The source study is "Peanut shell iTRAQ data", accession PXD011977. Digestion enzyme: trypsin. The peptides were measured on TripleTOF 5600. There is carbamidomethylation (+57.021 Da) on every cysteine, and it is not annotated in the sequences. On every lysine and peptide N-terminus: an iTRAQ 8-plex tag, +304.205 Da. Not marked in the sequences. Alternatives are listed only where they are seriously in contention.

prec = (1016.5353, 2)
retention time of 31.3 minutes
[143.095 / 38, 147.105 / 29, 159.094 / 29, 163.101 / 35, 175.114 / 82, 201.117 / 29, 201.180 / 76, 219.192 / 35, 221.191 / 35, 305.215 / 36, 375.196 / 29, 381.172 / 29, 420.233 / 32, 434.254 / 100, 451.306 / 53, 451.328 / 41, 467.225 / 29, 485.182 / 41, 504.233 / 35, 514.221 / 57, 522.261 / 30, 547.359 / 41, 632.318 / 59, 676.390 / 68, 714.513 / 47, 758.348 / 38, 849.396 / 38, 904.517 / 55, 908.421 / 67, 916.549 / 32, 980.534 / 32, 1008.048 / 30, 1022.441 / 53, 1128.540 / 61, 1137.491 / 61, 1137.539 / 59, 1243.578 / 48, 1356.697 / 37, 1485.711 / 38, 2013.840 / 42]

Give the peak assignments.
y5 = 758.348 | y8 = 1128.540 | y9 = 1243.578 | y11 = 1485.711 | b1 = 434.254 | b3 = 676.390 | b5 = 904.517 | cleaved tag = 305.215

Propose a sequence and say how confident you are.
ELELDQLEYYQER (confidence 0.99)

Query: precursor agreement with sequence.
The error is +22.5 ppm relative to the theoretical m/z of 1016.5125.